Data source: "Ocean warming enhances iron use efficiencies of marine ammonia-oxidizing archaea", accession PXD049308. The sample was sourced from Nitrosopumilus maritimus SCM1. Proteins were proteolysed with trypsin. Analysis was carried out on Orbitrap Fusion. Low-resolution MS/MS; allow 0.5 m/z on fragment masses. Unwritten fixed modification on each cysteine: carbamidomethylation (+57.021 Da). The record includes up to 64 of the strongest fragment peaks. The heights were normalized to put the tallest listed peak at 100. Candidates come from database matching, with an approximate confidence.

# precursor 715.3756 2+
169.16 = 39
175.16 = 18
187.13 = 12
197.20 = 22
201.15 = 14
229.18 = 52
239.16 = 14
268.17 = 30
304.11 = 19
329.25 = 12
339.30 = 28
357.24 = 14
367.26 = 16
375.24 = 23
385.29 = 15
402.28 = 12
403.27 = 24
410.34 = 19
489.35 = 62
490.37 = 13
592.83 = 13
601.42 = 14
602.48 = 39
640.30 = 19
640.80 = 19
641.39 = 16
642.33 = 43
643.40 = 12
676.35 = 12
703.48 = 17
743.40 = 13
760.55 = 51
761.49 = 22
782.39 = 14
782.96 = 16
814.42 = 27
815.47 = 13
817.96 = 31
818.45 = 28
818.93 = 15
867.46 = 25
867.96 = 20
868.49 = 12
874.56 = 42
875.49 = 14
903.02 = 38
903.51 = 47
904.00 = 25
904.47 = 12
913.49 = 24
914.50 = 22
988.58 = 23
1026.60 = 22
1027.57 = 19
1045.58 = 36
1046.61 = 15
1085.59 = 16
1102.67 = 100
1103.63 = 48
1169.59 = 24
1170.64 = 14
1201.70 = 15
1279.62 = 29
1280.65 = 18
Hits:
1. IDVGGNNGTISNIR (very strong, 99%)
Elemental formula: C58H100N20O22
Monoisotopic mass: 1428.7321 Da
Precursor neutral mass: 1428.737 Da
Fragment assignments: 175.16: y1 | 201.15: a2 | 229.18: b2 | 357.24: a4 | 367.26: b4-H2O | 385.29: b4 | 402.28: y3 | 489.35: y4 | 490.37: y4 iso1 | 601.42: y12^2+ | 602.48: y5 | 703.48: y6 | 760.55: y7 | 761.49: y7 iso1 | 874.56: y8 | 875.49: y8 iso1 | 988.58: y9 | 1045.58: y10 | 1046.61: y10 iso1 | 1085.59: y11-NH3 | 1102.67: y11 | 1103.63: y11 iso1 | 1201.70: y12